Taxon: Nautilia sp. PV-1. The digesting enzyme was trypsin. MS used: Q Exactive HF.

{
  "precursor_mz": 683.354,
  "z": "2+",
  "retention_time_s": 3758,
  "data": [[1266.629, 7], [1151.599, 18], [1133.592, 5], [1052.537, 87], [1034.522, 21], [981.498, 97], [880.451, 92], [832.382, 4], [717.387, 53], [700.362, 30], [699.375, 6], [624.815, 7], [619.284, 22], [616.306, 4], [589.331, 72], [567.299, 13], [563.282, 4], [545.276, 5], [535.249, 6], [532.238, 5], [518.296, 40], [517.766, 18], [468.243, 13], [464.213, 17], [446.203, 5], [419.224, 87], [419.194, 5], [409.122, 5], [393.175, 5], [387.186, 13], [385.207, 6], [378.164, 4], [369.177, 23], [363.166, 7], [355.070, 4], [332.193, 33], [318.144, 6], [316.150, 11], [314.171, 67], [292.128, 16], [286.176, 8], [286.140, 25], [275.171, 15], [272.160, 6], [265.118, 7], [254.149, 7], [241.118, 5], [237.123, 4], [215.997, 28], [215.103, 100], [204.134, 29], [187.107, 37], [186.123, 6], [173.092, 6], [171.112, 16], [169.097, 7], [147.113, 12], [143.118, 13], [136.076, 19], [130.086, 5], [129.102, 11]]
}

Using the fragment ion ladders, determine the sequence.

The uncharged mass of the precursor at m/z 683.354 (2+) is 1364.693 Da.

y series, read from the C-terminus, beginning at water plus a proton (19.018):
y1 147.113: +128.095 = K
y2 204.134: +57.021 = G
y3 275.171: +71.037 = A
y4 332.193: +57.022 = G
y5 419.224: +87.031 = S
y6 518.296: +99.072 = V
y7 589.331: +71.035 = A
y8 717.387: +128.056 = Q
y9 880.451: +163.064 = Y
y10 981.498: +101.047 = T
y11 1052.537: +71.039 = A
y12 1151.599: +99.062 = V
y13 1266.629: +115.030 = D
Whole peptide (MH+) minus the last y ion: 99.07 = V

Series: b; read from: N-terminus; start: a proton (1.007):
b2 215.103: +214.096 = a gap, perhaps D + V
b3 314.171: +99.068 = V
b4 385.207: +71.036 = A
b(n) 1034.522: +649.315 = an unread stretch

The peptide assignment is VDVATYQAVSGAGK, for which the calculated mass is 1364.694 Da.

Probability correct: 99%
Interpreted peaks:
129.102: y1-H2O
130.086: y1-NH3
136.076: Y immonium
143.118: int. VA-CO
147.113: y1
171.112: int. VA
173.092: int. AT
186.123: y2-H2O
187.107: a2
204.134: y2
215.103: b2
237.123: int. TY-CO
254.149: int. VAT-H2O
265.118: int. TY
272.160: int. VAT
275.171: y3
286.140: int. DVA
286.176: a3
292.128: int. YQ
314.171: b3
332.193: y4
363.166: int. YQA
385.207: b4
387.186: int. DVAT
393.175: int. TYQ
419.224: y5
464.213: int. ATYQ
468.243: b5-H2O
517.766: y11-H2O 2+
518.296: y6
567.299: y12-H2O 2+
589.331: y7
624.815: y13-H2O 2+
699.375: y8-H2O
700.362: y8-NH3
717.387: y8
880.451: y9
981.498: y10
1034.522: b10
1052.537: y11
1133.592: y12-H2O
1151.599: y12
1266.629: y13